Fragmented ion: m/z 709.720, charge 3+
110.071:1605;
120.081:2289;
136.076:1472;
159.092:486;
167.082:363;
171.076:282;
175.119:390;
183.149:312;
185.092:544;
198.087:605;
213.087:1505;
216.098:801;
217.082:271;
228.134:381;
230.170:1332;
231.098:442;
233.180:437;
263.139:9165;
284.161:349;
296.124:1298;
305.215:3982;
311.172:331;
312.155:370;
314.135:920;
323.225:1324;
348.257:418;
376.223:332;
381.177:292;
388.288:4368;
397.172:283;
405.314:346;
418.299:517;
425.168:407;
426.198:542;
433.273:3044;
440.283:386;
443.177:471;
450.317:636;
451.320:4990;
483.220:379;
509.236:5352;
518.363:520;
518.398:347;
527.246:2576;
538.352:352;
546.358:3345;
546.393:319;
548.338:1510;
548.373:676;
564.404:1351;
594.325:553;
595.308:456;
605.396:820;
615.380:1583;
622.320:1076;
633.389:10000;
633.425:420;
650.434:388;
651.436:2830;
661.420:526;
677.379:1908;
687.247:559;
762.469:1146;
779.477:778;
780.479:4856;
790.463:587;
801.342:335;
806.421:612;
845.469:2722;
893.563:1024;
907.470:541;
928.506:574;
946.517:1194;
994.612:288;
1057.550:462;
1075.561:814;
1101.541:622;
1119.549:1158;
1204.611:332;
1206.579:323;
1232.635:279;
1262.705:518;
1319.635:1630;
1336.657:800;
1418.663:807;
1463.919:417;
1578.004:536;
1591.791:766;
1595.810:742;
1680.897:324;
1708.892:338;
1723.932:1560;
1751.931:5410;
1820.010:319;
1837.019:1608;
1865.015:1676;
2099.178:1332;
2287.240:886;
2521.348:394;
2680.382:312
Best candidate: [TMTpro]-QLSPDTEEDK[TMTpro]LPF (99%)
Molecular formula: C83[13C]14H153N17[15N]4O31
Matched intensity: 48%
Observed mass: 2126.138 Da
Specificity: one end was not made by the enzyme
What each peak is: {"263.139": "y2", "376.223": "y3", "433.273": "b1", "546.358": "b2", "633.389": "b3", "845.469": "b5", "946.517": "b6", "1075.561": "b7", "1204.611": "b8", "1319.635": "b9", "1751.931": "b10", "1865.015": "b11", "615.380": "b3-H2O", "928.506": "b6-H2O", "1057.550": "b7-H2O", "518.363": "a2", "605.396": "a3", "1723.932": "a10", "1837.019": "a11", "296.124": "internal-PDT-H2O", "314.135": "internal-PDT", "443.177": "internal-PDTE", "661.420": "internal-DK[TMTpro]L", "677.379": "internal-EDK[TMTpro]", "687.247": "internal-PDTEED", "790.463": "internal-EDK[TMTpro]L", "806.421": "internal-EEDK[TMTpro]", "120.081": "F immonium", "305.215": "intact tag"}

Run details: Sample origin: Rattus norvegicus. The sample: material: hippocampus; time: young adult (8 weeks old at start); tmt mix: ethanol gavage and water gavage rats; fraction: 19. The sample was digested using trypsin. Instrument of acquisition: Q Exactive HF.